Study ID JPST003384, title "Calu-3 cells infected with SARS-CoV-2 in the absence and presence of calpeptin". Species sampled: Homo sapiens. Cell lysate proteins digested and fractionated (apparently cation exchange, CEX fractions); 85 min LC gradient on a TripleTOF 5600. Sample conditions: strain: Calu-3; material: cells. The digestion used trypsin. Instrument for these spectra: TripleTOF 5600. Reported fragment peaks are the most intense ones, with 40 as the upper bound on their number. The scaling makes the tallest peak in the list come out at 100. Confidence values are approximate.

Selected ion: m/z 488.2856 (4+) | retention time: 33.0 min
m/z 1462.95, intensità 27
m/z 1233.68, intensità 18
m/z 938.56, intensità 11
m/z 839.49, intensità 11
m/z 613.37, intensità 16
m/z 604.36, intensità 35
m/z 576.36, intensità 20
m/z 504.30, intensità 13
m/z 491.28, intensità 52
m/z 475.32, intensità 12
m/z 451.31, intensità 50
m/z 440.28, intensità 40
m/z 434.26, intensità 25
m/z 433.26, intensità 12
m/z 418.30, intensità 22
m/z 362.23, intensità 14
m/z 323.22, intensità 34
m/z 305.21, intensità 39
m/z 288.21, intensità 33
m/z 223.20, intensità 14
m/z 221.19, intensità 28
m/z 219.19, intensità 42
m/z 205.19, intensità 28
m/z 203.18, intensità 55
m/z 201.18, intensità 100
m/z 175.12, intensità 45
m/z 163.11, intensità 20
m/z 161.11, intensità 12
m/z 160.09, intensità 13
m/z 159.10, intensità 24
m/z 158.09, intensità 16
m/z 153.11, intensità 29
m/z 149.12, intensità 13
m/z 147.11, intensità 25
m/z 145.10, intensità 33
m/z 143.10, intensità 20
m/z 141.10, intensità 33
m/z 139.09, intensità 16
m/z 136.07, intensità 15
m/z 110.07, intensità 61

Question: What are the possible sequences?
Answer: {"(itraq8)-EGILPERAEEAK(itraq8)": "very high"}

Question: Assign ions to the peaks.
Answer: b2+ (491.28); y1+ (451.31); b3+ (604.36); b1+ (434.26); y8+ (1233.68)

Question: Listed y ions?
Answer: y1 and y8.